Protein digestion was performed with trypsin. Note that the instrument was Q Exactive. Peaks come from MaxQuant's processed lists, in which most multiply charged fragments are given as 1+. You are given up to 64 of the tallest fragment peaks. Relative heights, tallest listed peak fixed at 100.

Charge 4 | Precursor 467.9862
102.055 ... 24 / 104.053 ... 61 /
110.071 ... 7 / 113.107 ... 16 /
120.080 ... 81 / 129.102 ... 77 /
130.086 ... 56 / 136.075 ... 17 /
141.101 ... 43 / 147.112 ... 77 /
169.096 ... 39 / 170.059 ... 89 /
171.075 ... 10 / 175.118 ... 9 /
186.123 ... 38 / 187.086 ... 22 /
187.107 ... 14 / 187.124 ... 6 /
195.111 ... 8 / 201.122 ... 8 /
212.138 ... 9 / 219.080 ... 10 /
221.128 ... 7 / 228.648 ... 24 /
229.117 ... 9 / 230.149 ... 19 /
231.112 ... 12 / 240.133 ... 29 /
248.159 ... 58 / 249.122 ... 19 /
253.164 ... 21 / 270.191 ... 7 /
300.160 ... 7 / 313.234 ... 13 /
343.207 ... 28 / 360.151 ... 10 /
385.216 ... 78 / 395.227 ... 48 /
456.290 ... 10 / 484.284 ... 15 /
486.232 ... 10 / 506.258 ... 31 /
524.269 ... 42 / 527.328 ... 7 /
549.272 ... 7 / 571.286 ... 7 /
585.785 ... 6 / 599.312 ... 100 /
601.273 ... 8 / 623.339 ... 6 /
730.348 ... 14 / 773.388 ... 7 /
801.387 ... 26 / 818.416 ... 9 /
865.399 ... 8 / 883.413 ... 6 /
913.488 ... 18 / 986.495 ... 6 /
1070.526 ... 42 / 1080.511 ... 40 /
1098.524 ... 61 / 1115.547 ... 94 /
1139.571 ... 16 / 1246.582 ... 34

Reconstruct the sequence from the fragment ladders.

Converting the precursor at m/z 467.9862 (4+) to neutral mass gives 1867.916 Da.

We read the y series from the C-terminus, starting from water plus a proton (19.018):
y1 147.112: +128.094 = K
y2 248.159: +101.047 = T
y3 395.227: +147.068 = F
y4 524.269: +129.042 = E
y5 623.339: +99.070 = V
y7 883.413: +260.074 = maybe E + M; order not shown
y9 1139.571: +256.158 = maybe K + Q; order not shown
Step from the final y ion to the whole peptide (MH+): 729.35 = a gap, not read here

The b ions, taken from the N-terminus, build up from a proton (1.007):
b2 270.191: +269.184 = maybe L/I + R; order not shown
b3 385.216: +115.025 = D
b4 484.284: +99.068 = V
b5 599.312: +115.028 = D
b6 730.348: +131.036 = M
b7 801.387: +71.039 = A
b8 986.495: +185.108 = K(+57.02)
b9 1115.547: +129.052 = E
b10 1246.582: +131.035 = M

Result: [269.184]DVDMAK(+57.02)EMVEFTK, incomplete where a mass is shown.

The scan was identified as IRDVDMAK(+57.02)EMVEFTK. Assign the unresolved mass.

The gap of 269.184 is IR, calculated 269.185.
The whole peptide comes to 1867.917 Da, against 1867.916 measured.

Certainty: 0.90
Peak assignments:
- y1, 147.112
- y2, 248.159
- y3, 395.227
- y4, 524.269
- y5, 623.339
- y7, 883.413
- y9, 1139.571
- b2, 270.191
- b3, 385.216
- b4, 484.284
- b5, 599.312
- b5²⁺, 300.160
- b6, 730.348
- b7, 801.387
- b8, 986.495
- b9, 1115.547
- b10, 1246.582
- y1-H2O, 129.102
- y1-NH3, 130.086
- y2-H2O, 230.149
- y4-H2O, 506.258
- y7-H2O, 865.399
- b2-NH3, 253.164
- b9-NH3, 1098.524
- b9-H2O²⁺, 549.272
- a4, 456.290
- a7, 773.388
- int. VE-CO, 201.122
- int. FT-CO, 221.128
- int. VE, 229.117
- int. FT-H2O, 231.112
- int. FT, 249.122
- int. RDVD, 486.232
- Imm-E, 102.055
- Imm-M, 104.053
- Imm-F, 120.080